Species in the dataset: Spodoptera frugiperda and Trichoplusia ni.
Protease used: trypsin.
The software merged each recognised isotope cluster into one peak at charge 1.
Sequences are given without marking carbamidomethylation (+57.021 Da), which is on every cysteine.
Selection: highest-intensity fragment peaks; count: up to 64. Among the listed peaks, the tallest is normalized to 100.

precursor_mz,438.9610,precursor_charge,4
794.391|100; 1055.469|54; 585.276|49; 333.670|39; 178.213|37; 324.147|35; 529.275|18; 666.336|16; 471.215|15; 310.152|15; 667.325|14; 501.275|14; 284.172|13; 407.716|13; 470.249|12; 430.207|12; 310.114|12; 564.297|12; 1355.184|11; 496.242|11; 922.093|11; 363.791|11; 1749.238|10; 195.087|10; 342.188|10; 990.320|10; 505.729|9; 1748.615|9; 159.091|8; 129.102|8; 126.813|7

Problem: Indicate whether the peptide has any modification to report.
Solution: Yes: oxidation on M8.

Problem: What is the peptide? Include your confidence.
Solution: RGESVHQM(+15.99)NLDWHK 99%

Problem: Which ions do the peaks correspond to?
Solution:
ion	m/z
y(2)	284.172
y(3)	470.249
y(4)	585.276
b(4)	430.207
b(5)	529.275
b(6)	666.336
b(6)^2+	333.670
b(7)	794.391
b(8)^2+	471.215
b(9)	1055.469
y(1)-H2O	129.102
a(5)	501.275
internal WH	324.147
imm(W)	159.091

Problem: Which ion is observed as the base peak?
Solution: The peak at m/z 794.391 comes from b(7), that is, the first 7 residues (RGESVHQ), charge 1+.

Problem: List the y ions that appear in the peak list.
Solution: y2, y3 and y4.